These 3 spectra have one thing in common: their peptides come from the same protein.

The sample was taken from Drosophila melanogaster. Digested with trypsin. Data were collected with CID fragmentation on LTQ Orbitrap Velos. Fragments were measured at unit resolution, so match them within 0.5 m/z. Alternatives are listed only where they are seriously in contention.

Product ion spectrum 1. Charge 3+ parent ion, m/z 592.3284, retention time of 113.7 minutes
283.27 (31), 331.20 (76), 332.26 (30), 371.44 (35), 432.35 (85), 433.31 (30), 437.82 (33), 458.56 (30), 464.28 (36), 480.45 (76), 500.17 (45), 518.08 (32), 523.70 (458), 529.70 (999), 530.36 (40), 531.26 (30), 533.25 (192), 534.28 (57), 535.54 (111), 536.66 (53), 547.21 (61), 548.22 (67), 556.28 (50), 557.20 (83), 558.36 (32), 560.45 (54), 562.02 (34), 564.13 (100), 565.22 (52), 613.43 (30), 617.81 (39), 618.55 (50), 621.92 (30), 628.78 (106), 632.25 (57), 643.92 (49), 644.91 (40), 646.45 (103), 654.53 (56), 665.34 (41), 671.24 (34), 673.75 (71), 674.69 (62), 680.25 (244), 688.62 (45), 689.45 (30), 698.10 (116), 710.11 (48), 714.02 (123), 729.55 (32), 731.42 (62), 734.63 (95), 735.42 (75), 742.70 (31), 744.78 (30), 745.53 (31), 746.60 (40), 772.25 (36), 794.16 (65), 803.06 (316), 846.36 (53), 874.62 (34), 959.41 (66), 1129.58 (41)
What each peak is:
y3: 331.20
y4: 432.35
y4 13C: 433.31
y8 2+: 437.82
y5: 533.25
y5 13C: 534.28
y10-H2O 2+: 535.54
y11-H2O 2+: 564.13
y6: 646.45
y12 2+: 654.53
y13 2+: 698.10
b14-H2O 2+: 714.02
y15 2+: 803.06
y8: 874.62
b11: 1129.58
Peptide candidates:
1. GIPISYGNVDLLTTGVR [secure]

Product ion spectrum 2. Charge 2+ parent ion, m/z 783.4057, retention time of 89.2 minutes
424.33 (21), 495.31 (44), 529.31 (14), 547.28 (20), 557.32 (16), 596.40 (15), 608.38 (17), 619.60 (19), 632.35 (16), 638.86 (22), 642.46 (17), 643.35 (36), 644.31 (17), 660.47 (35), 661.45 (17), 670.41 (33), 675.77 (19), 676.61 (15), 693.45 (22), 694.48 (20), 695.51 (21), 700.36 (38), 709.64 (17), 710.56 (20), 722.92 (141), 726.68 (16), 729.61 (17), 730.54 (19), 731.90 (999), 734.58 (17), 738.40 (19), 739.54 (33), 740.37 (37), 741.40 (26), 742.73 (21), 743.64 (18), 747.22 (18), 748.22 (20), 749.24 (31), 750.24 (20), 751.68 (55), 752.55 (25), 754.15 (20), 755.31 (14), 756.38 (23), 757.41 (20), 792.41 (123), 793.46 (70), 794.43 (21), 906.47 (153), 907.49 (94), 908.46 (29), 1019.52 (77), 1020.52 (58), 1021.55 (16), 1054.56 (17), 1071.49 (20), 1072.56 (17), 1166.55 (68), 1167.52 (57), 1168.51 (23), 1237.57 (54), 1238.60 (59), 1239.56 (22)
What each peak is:
y3: 424.33
y4: 495.31
b5: 547.28
b6-NH3: 643.35
b6-NH3 13C: 644.31
b6: 660.47
b6 13C: 661.45
b7-H2O: 756.38
y7: 792.41
y7 13C: 793.46
y8: 906.47
y8 13C: 907.49
y9: 1019.52
y9 13C: 1020.52
y10: 1166.55
y10 13C: 1167.52
y11: 1237.57
b12-H2O: 1238.60
Peptide candidates:
1. TNLAM(ox)LNPSLANYK [secure]

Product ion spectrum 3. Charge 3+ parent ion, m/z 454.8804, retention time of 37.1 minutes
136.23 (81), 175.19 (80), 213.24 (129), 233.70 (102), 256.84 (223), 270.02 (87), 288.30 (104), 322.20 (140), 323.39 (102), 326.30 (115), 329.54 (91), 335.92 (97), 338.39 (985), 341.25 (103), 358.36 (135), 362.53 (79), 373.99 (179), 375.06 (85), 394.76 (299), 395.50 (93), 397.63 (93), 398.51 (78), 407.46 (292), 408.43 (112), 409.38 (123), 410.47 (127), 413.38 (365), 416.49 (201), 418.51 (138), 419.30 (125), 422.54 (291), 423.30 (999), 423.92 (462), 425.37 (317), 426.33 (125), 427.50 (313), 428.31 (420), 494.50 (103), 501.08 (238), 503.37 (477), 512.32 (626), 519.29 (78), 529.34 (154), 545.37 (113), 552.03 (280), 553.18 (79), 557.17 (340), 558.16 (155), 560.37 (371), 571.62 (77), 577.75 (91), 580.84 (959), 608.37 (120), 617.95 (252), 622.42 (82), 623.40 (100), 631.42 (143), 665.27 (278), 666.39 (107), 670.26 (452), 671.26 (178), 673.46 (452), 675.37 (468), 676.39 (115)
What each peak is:
Imm-Y: 136.23
y1: 175.19
y2 or b5 2+: 288.30
y5 2+: 338.39
y6 2+: 394.76
y7 2+: 423.30
y3: 425.37
y8 2+: 503.37
y4: 512.32
y9 2+: 560.37
y10 2+: 617.95
y5: 675.37
y5 13C: 676.39
Peptide candidates:
1. QDNC(cam)GLYSHIR [secure]

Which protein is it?
Phosphoenolpyruvate carboxykinase [GTP] (Pepck1, P20007).

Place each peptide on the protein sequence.
QDNCGLYSHIR (26-36), GIPISYGNVDLLTTGVR (37-53), TNLAMLNPSLANYK (317-330).

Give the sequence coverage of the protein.
6%, that is 42 of 647 residues.